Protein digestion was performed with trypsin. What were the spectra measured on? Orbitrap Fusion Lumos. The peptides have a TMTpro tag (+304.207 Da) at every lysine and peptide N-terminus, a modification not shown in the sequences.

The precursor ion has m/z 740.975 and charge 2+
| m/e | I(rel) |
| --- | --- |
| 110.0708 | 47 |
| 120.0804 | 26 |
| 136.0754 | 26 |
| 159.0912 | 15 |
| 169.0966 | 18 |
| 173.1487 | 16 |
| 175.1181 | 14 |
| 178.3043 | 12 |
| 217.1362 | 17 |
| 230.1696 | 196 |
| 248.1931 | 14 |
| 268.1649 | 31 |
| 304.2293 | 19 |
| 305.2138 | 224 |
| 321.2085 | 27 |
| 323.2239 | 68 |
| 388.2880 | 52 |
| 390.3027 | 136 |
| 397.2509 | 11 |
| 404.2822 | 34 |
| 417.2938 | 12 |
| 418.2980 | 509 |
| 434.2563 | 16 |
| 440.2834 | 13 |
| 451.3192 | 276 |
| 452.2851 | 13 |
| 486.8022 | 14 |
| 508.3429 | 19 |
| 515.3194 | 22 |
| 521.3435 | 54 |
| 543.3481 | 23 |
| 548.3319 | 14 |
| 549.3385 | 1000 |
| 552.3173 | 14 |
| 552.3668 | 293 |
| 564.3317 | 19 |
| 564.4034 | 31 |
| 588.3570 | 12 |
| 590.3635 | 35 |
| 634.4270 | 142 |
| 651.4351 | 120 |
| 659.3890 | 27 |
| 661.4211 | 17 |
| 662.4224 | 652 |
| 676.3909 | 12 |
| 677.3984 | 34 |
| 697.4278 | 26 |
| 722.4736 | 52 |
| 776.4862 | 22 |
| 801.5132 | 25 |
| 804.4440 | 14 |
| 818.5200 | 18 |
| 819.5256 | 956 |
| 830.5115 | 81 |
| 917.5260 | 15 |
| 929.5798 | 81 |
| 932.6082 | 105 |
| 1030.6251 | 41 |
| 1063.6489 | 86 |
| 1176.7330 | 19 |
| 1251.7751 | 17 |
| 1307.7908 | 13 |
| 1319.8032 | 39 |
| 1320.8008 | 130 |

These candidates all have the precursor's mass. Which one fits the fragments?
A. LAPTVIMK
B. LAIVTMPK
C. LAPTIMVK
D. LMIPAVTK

Option: D; peptide: LMIPAVTK.

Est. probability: 0.99
Peak identities:
* 169.0966 = PA internal
* 268.1649 = PAV internal
* 305.2138 = cleaved tag
* 390.3027 = a1
* 418.2980 = b1
* 451.3192 = y1
* 521.3435 = a2
* 549.3385 = b2
* 552.3668 = y2
* 634.4270 = a3
* 651.4351 = y3
* 662.4224 = b3
* 722.4736 = y4
* 801.5132 = y5-H2O
* 819.5256 = y5
* 830.5115 = b5
* 929.5798 = b6
* 932.6082 = y6
* 1030.6251 = b7
* 1063.6489 = y7